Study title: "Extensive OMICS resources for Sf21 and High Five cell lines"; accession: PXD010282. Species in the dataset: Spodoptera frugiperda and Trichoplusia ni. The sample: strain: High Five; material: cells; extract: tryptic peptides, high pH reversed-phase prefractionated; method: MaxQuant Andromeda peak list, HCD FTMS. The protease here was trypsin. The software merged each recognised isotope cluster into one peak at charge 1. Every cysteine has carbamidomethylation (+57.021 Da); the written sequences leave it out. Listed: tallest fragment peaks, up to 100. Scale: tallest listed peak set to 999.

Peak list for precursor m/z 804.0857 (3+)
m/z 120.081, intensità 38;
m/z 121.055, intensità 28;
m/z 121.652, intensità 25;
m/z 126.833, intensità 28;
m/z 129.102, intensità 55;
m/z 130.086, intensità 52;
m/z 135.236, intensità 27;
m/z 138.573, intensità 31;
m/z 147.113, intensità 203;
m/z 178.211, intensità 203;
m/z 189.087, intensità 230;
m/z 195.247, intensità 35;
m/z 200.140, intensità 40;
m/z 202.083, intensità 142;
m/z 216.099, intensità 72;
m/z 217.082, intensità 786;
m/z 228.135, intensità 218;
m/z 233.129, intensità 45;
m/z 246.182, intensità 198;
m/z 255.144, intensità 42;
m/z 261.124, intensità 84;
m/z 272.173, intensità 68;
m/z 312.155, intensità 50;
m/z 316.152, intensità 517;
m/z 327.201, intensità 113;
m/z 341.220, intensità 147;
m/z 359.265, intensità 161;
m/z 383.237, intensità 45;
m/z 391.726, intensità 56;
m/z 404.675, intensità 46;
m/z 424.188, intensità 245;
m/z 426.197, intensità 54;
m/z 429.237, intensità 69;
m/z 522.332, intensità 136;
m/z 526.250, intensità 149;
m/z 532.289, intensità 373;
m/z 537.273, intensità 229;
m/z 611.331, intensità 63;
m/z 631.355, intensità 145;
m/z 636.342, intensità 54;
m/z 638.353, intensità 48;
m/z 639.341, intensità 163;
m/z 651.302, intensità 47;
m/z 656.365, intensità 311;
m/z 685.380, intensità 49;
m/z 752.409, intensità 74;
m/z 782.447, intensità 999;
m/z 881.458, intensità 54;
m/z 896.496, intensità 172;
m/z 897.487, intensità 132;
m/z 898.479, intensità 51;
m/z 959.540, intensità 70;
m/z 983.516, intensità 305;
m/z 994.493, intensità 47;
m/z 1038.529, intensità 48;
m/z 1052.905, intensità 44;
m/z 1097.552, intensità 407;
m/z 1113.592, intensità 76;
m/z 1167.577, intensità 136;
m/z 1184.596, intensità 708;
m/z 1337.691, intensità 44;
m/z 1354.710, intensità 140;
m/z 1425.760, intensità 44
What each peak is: y1 at 147.113 | y2 at 246.182 | y3 at 359.265 | y4 at 522.332 | y5 at 685.380 | y6 at 782.447 | y6^2 at 391.726 | y7 at 896.496 | y8 at 983.516 | y9 at 1097.552 | y10 at 1184.596 | y12 at 1354.710 | y13 at 1425.760 | b2 at 217.082 | b3 at 316.152 | b4 at 429.237 | b6 at 656.365 | b8 at 898.479 | b11 at 1113.592 | y1-H2O at 129.102 | y1-NH3 at 130.086 | y10-NH3 at 1167.577 | y12-NH3 at 1337.691 | b5-NH3 at 526.250 | b6-H2O at 638.353 | b6-NH3 at 639.341 | b7-NH3 at 752.409 | b8-NH3 at 881.458 | b10-H2O at 1038.529 | a2 at 189.087 | int LN-CO at 200.140 | int SN at 202.083 | int SAG at 216.099 | int LN at 228.135 | int PY-CO at 233.129 | int PY at 261.124 | int VLN at 327.201 | int LNL at 341.220 | int PYY at 424.188 | int PYYI at 537.273 | int PYYIV at 636.342
Leading candidate: SEVLNLLESAGLSNSNPYYIVK [99%]
Molecular formula: C108H172N26O36
Precursor mass error: -3.1 ppm
Bonds covered: 18 of 21
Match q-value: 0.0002